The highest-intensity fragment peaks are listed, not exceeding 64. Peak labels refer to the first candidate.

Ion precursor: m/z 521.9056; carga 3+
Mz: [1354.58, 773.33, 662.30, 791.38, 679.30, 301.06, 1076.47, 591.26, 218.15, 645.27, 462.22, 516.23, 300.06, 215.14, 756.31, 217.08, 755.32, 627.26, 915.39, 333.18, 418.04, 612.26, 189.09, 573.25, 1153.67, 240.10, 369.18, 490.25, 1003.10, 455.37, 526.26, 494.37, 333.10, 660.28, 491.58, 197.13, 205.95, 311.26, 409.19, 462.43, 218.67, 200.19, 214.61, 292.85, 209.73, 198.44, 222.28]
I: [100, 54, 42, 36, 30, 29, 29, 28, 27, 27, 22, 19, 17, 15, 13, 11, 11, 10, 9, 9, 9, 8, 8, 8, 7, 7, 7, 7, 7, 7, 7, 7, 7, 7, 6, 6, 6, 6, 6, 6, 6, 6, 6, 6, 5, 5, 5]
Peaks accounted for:
218.15,y2
333.18,y3
462.22,y4
591.26,y5
791.38,y7
516.23,b4
645.27,b5
773.33,b6
573.25,y5-H2O
660.28,y6-H2O
369.18,b3-H2O
627.26,b5-H2O
755.32,b6-H2O
756.31,b6-NH3
Call: KEEEEQLSEEDAK (0.99)
Modifications: none | Precursor error: +0.1 ppm | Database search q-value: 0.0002 | Neutral mass: 1562.695 Da

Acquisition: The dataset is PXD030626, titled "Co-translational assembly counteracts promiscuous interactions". Sample species: Saccharomyces cerevisiae. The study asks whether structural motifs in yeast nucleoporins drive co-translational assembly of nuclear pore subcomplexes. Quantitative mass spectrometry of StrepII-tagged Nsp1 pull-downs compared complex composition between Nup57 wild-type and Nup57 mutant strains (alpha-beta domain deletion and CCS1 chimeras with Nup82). The sample: material: affinity pull-down eluate. The enzyme used for digestion was trypsin. Instrument: Orbitrap Fusion Lumos. These are deconvoluted peaks, so an ion of higher charge, the precursor included, can appear at its 1+ m/z.